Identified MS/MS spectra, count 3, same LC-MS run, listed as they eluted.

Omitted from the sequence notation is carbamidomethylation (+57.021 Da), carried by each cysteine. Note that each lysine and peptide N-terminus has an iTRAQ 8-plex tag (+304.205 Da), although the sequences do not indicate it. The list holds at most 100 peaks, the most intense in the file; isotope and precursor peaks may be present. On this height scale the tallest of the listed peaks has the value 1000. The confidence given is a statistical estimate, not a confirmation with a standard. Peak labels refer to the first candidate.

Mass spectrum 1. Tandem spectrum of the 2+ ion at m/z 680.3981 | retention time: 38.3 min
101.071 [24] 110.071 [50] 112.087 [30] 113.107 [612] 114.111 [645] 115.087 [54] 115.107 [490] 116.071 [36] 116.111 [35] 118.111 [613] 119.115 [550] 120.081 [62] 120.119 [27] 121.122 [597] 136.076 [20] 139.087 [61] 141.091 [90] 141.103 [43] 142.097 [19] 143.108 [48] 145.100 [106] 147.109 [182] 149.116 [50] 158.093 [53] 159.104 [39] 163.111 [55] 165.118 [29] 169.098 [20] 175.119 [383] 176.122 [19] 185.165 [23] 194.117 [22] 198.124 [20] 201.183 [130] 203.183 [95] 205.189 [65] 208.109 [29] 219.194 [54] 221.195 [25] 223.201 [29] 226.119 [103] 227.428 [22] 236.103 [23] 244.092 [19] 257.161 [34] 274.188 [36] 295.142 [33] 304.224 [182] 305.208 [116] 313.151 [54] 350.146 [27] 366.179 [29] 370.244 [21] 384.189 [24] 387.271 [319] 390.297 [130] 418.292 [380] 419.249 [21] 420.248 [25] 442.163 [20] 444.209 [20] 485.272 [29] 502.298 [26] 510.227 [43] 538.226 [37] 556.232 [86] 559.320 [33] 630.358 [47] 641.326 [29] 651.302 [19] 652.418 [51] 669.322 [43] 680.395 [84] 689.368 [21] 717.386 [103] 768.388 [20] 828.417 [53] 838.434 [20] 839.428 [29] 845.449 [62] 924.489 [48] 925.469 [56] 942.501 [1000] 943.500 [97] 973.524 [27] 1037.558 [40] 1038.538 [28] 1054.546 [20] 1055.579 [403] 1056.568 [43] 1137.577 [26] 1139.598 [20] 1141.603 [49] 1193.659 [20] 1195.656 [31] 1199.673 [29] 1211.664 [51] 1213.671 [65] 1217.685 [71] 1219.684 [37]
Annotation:
y9: 942.501
tag reporter: 114.111
tag reporter: 118.111
tag reporter: 113.107
tag reporter: 121.122
tag reporter: 119.115
tag reporter: 115.107
y1: 175.119
b1: 418.292
y3: 387.271
a1: 390.297
y7: 717.386
internal-PQ: 226.119
y9 M+1: 943.500
internal-PQSAGD: 556.232
prec^2: 680.395
y8: 845.449
y9-17: 925.469
internal-PQS: 313.151
y8-17: 828.417
y1-17: 158.093
y9-18: 924.489
y6: 630.358
y2: 274.188
tag reporter: 116.111
y2-17: 257.161
y5: 559.320
internal-PQS-18: 295.142
Imm-R-17: 112.087
y4-17: 485.272
b7: 973.524
tag reporter: 120.119
y4: 502.298
internal-PQSA: 384.189
Imm-Q: 101.071
y3-17: 370.244
internal-PQ-28: 198.124
y1 M+1: 176.122
internal-AGD: 244.092
What it could be:
1. LPQSAGDLVR - 99%
Precursor mass error: -0.6 ppm | Bond coverage: 9 of 9 | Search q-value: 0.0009 | Precursor neutral mass: 1358.782 Da

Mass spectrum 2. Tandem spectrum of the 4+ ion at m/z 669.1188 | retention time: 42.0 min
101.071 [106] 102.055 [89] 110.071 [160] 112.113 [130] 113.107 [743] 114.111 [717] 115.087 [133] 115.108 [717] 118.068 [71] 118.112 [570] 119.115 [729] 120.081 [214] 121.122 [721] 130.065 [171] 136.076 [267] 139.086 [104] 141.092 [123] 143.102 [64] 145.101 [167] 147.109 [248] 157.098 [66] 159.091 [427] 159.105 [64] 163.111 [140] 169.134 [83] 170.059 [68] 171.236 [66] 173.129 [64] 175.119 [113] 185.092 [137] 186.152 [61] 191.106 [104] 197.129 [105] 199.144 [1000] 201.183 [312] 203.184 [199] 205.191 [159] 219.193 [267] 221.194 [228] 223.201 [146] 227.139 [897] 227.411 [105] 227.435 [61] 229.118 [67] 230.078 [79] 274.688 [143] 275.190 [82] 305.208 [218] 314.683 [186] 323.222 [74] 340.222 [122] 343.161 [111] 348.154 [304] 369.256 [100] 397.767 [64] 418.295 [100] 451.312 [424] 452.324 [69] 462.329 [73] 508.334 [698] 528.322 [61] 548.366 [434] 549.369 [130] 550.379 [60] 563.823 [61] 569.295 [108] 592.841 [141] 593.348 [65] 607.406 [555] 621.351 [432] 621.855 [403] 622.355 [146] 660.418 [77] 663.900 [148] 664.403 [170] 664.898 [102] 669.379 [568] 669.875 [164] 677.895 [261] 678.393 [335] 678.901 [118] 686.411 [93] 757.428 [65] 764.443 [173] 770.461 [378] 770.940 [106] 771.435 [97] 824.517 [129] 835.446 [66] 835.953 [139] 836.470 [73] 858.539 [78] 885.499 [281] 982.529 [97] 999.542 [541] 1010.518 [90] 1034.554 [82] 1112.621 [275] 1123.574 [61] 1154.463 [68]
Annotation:
tag reporter: 113.107
tag reporter: 119.115
tag reporter: 121.122
tag reporter: 114.111
tag reporter: 115.108
tag reporter: 118.112
y2: 548.366
b6^2: 621.351
Imm-W: 159.091
y1: 451.312
b6^2 M+1: 621.855
b7^2 M+1: 678.393
b7^2: 677.895
whole tag: 305.208
b6^2 M+2: 622.355
y2^2: 274.688
b5^2: 592.841
y2 M+1: 549.369
b7^2 M+2: 678.901
b8^2: 770.940
b1^2: 369.256
b8^2 M+1: 771.435
Imm-E: 102.055
y2^2 M+1: 275.190
b9^2: 835.446
b5^2 M+1: 593.348
b2^2: 397.767
b4^2: 528.322
What it could be:
1. KGFNEGLWEIDNNPK - 99%
Precursor mass error: -8.6 ppm | Bond coverage: 10 of 14 | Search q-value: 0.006 | Precursor neutral mass: 2672.446 Da

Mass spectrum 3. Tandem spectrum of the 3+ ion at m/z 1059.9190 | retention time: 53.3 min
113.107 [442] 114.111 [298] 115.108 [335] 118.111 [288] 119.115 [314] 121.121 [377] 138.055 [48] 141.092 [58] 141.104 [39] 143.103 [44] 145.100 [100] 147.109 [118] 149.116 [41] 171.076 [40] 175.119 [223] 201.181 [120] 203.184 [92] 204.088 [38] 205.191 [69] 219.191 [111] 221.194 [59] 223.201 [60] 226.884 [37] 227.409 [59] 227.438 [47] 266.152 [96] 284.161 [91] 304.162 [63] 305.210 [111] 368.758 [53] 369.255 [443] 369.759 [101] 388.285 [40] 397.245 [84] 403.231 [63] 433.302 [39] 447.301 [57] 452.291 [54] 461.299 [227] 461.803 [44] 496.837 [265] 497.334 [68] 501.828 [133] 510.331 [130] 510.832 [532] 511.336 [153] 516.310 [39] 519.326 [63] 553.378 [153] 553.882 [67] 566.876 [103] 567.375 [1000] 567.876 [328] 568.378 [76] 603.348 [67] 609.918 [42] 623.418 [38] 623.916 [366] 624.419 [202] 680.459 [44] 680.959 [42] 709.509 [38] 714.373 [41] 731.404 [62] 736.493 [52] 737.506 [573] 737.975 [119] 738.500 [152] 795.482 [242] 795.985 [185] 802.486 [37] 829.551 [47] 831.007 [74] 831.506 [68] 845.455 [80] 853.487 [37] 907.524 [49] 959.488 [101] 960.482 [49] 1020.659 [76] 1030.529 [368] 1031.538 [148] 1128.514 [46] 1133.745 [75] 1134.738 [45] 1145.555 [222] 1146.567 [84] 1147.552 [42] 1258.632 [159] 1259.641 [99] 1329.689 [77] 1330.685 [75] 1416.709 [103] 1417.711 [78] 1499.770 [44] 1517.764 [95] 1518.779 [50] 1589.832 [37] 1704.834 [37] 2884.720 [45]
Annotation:
b5^2: 567.375
b1: 737.506
b4^2: 510.832
b1^2: 369.255
tag reporter: 113.107
tag reporter: 121.121
y9: 1030.529
b6^2: 623.916
tag reporter: 115.108
b5^2 M+1: 567.876
tag reporter: 119.115
tag reporter: 114.111
tag reporter: 118.111
b9^2: 795.482
b3^2: 461.299
y1: 175.119
y10: 1145.555
b6^2 M+1: 624.419
b9^2 M+1: 795.985
y11: 1258.632
b4^2 M+1: 511.336
y9 M+1: 1031.538
b4-18^2: 501.828
internal-PSVLI: 510.331
b8^2: 737.975
whole tag: 305.210
y13: 1416.709
y8: 959.488
b1^2 M+1: 369.759
y11 M+1: 1259.641
y14: 1517.764
internal-PSV: 284.161
internal-PSVL: 397.245
y10 M+1: 1146.567
y7: 845.455
y13 M+1: 1417.711
y12: 1329.689
b5^2 M+2: 568.378
b4: 1020.659
b5: 1133.745
y12 M+1: 1330.685
b10^2: 831.007
b10^2 M+1: 831.506
y5: 603.348
y2: 304.162
y3: 403.231
y6: 731.404
b3-18^2: 452.291
y14 M+1: 1518.779
y8 M+1: 960.482
y10-17: 1128.514
y14-18: 1499.770
b3^2 M+1: 461.803
b7^2: 680.459
b7^2 M+1: 680.959
y6-17: 714.373
y4: 516.310
a1: 709.509
What it could be:
1. KPSVLILDDATSALDANNQSLVER - 99%
Precursor mass error: -4.7 ppm | Bond coverage: 22 of 23 | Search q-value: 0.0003 | Protein match: Antigen peptide transporter 1 (TAP1, A0A452FKY6) | Organism: Capra hircus | Precursor neutral mass: 3176.735 Da

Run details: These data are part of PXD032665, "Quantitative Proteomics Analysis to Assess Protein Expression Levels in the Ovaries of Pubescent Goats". Material from Capra hircus was analysed. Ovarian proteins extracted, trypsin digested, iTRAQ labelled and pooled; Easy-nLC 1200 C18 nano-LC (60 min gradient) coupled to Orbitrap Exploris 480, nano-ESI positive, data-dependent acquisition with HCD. Conditions of this sample: strain: Anhui white goat; material: ovary; itraq mix: prepubertal and pubertal ovaries. The proteins were cleaved with trypsin.